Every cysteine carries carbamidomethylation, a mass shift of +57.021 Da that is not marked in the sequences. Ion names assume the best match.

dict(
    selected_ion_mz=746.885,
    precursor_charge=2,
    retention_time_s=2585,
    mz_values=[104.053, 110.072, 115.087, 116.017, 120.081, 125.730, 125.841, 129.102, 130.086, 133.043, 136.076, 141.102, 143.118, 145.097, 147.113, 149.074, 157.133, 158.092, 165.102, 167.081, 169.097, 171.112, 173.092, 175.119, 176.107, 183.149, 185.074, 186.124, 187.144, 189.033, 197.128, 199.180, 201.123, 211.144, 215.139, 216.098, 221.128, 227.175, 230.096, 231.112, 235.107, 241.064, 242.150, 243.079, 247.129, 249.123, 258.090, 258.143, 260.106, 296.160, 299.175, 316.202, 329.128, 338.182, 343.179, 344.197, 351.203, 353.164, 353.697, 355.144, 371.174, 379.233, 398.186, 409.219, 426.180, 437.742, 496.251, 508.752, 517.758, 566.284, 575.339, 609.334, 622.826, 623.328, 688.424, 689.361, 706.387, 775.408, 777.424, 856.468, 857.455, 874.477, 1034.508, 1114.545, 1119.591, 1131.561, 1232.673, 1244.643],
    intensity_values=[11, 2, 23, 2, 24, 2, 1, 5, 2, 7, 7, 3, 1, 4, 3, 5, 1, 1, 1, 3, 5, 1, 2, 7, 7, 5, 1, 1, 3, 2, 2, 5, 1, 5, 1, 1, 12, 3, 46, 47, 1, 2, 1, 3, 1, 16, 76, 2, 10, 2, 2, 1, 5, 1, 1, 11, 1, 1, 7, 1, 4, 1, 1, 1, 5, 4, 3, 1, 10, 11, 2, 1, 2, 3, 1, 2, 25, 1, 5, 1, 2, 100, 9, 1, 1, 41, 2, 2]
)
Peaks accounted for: y1 = 175.119, y2 = 338.182, y3 = 409.219, y4 = 496.251, y5 = 609.334, y6 = 706.387, y6++ = 353.697, y7 = 777.424, y8 = 874.477, y8++ = 437.742, y9 = 1034.508, y9++ = 517.758, y10 = 1131.561, y10++ = 566.284, y11 = 1244.643, y11++ = 622.826, b2 = 249.123, y1-NH3 = 158.092, y6-NH3 = 689.361, y8-H2O = 856.468, y8-NH3 = 857.455, y9-H2O++ = 508.752, b2-H2O = 231.112, b3-H2O = 344.197, a2 = 221.128, int. PA-CO = 141.102, int. PA = 169.097, int. LP-CO = 183.149, int. TL-CO = 187.144, int. TL-H2O = 197.128, int. LS = 201.123, int. LP = 211.144, int. TL = 215.139, int. PC-CO = 230.096, int. AY = 235.107, int. PC = 258.090, int. CPA = 329.128, int. PCP = 355.144, int. LPC = 371.174, int. PAPL = 379.233, int. PCPA = 426.180, immonium F = 120.081, immonium C(cam) = 133.043, immonium Y = 136.076, y11++ 13C = 623.328
Top hit: FTLPCPAPLSAYR 0.99
Modified residues: only the fixed ones; Chemical formula: C69H105N17O18S; Theoretical neutral mass: 1491.7544 Da; Share of listed intensity explained: 81%; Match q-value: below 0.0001; Precursor neutral mass: 1491.755 Da; Stretches of unproven order: F1-T2
Apparently also in the isolation window: MQLNSTEISDLIK (2+), giving y1 = 147.113, b2 = 260.106, y5 = 575.339, y6 = 688.424, y10 = 1119.591, y11 = 1232.673

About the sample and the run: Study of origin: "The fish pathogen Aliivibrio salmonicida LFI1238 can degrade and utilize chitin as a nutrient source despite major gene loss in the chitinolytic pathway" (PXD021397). Sampled organism(s): Aliivibrio salmonicida LFI1238. Conditions of this sample: strain: LFI1238; medium: minimal medium with 1% beta-chitin as sole carbon source; time: mid-exponential phase. The peptides result from digestion with trypsin. Mass spectrometer: Q Exactive. Fragmentation method: HCD.